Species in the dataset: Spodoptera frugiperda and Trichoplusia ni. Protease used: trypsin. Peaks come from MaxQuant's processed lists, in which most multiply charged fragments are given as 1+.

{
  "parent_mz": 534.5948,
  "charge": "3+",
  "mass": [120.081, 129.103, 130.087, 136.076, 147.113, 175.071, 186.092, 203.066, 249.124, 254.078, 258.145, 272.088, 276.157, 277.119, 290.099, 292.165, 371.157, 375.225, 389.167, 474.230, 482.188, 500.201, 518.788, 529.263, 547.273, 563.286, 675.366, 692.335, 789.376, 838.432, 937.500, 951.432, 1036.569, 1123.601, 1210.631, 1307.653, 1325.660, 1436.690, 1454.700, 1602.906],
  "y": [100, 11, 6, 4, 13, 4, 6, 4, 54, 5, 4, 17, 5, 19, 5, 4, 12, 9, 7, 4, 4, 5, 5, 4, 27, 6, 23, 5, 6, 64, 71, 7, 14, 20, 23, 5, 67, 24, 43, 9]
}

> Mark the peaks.
147.113 = y1+ | 276.157 = y2+ | 375.225 = y3+ | 547.273 = y5+ | 675.366 = y6+ | 838.432 = y7+ | 937.500 = y8+ | 1036.569 = y9+ | 518.788 = y9++ | 1123.601 = y10+ | 1210.631 = y11+ | 1325.660 = y12+ | 1454.700 = y13+ | 277.119 = b2+ | 129.103 = y1-H2O+ | 130.087 = y1-NH3+ | 258.145 = y2-H2O+ | 529.263 = y5-H2O+ | 1307.653 = y12-H2O+ | 1436.690 = y13-H2O+ | 249.124 = a2+ | 175.071 = SS internal | 203.066 = DS internal | 272.088 = DSS-H2O internal | 290.099 = DSS internal | 292.165 = YK internal | 389.167 = DSSV internal | 120.081 = Imm-F | 136.076 = Imm-Y

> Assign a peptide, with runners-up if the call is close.
FEDSSVVYKGDVEK
Probability correct: 0.99

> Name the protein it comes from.
Protein disulfide-isomerase (LOC113501793, A0A7E5WEJ6, Trichoplusia ni), residues 211 to 224.

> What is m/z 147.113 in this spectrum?
The ion observed at m/z 147.113 is y1+. It represents the last residue (K), charge 1+.

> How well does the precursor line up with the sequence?
Theory gives m/z 534.5946; the error is then +0.3 ppm.

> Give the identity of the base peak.
The peak at m/z 120.081 belongs to Imm-F, i.e. the immonium ion of phenylalanine.